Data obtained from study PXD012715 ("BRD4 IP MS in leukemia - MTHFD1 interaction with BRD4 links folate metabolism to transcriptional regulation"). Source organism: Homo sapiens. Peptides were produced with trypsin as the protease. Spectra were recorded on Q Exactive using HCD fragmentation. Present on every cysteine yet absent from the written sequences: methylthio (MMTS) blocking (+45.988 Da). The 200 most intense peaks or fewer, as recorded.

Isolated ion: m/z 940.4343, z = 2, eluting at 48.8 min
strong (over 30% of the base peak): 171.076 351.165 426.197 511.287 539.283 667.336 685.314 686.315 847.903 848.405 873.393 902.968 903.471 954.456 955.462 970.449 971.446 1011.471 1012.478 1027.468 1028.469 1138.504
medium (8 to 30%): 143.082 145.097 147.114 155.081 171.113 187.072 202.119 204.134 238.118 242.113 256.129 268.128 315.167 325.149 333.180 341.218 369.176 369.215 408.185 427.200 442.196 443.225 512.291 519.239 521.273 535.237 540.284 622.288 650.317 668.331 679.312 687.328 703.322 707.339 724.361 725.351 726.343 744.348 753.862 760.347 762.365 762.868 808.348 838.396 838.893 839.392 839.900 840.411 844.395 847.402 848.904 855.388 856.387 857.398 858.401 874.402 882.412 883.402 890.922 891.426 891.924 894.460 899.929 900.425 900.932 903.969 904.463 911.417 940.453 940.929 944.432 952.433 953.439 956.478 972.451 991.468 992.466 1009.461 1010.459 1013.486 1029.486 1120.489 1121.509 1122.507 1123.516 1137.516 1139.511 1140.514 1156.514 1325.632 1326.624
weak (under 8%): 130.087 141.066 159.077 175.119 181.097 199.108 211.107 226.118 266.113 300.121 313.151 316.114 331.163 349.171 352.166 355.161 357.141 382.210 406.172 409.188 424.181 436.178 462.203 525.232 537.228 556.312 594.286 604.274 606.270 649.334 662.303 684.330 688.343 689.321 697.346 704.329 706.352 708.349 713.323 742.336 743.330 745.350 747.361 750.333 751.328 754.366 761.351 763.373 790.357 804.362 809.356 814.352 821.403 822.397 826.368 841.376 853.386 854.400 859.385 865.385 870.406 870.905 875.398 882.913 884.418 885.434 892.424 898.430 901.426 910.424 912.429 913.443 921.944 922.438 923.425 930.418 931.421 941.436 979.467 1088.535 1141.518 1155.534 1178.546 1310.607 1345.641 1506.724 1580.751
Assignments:
mz,ion
1027.468,y11
970.449,y10
1138.504,y12-NH3
847.903,y18^2+ isotope
539.283,P(ox)GP(ox)VGV internal
1028.469,y11 isotope
971.446,y10 isotope
848.405,y18^2+ 2nd isotope
1009.461,y11-H2O
839.392,y9-H2O
519.239,y5
1139.511,y12-NH3 isotope
857.398,y9
952.433,y10-H2O
725.351,b8
847.402,y18^2+
204.134,y2
268.128,P(ox)GP internal
838.893,y18-NH3^2+
953.439,y10-H2O isotope
187.072,b2
1140.514,y12-NH3 2nd isotope
1010.459,y11-H2O isotope
707.339,b8-H2O
333.180,y3
687.328,y7
838.396,y18-H2O^2+
315.167,y3-H2O
744.348,y8
762.868,y16^2+ isotope
848.904,y18^2+ 3rd isotope
762.365,y16^2+
540.284,P(ox)GP(ox)VGV internal isotope
753.862,y16-NH3^2+
858.401,y9 isotope
369.215,P(ox)VGV internal
1137.516,y12-H2O
972.451,y10 2nd isotope
726.343,y8-H2O
147.114,y1
226.118,GPA internal
355.161,PAGE internal
763.373,y16^2+ 2nd isotope
159.077,a2
1506.724,y16-NH3
910.424,b10
525.232,P(ox)GPAGE internal
1580.751,y17
1155.534,y12
754.366,y16-NH3^2+ isotope
931.421,prec-H2O^2+
357.141,b4
1141.518,y12-NH3 3rd isotope
745.350,y8 isotope
300.121,b3
697.346,a8
708.349,b8-H2O isotope
316.114,GEE internal
130.087,y1-NH3
Plausible peptides:
1) GEP(ox)GP(ox)VGVQGP(ox)P(ox)GPAGEEGK (prob. 0.40)
2) GEP(ox)GP(ox)VGVQGPP(ox)GP(ox)AGEEGK (prob. 0.30)
The doubt is over which residue is modified.
Precursor neutral mass: 1878.854 Da